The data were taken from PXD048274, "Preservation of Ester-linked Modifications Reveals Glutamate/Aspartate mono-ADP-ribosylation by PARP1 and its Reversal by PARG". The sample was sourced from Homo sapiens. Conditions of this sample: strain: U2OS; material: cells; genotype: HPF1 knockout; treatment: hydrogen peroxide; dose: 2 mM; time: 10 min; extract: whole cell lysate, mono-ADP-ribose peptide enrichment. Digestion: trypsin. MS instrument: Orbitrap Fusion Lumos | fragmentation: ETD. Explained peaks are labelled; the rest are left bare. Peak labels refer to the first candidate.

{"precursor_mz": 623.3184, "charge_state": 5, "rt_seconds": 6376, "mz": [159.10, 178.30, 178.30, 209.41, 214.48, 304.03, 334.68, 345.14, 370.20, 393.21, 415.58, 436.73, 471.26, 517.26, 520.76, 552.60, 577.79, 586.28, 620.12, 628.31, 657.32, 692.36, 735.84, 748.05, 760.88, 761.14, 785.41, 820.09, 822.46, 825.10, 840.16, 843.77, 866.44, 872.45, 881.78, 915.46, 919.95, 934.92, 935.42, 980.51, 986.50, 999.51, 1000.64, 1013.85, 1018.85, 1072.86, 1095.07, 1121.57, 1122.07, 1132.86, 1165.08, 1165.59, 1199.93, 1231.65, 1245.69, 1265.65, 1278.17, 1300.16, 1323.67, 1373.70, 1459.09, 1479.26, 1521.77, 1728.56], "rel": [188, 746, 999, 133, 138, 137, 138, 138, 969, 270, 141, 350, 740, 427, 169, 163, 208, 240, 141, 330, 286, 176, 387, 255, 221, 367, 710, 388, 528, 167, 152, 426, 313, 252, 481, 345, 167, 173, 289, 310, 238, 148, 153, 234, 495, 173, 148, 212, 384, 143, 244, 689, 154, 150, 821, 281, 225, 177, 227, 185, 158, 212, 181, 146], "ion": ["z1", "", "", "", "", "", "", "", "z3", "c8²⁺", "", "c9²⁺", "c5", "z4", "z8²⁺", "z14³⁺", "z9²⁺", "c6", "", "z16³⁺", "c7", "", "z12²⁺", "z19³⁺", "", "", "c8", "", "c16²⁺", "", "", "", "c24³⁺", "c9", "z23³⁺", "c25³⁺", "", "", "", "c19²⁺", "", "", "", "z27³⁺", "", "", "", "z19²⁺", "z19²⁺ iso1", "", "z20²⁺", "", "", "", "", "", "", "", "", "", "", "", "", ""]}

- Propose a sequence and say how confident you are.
    GEVAPDAKSFVLNLGKDSNNLC(cam)LHFNPR - 99%

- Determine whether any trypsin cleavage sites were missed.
  2, after K8 and K16.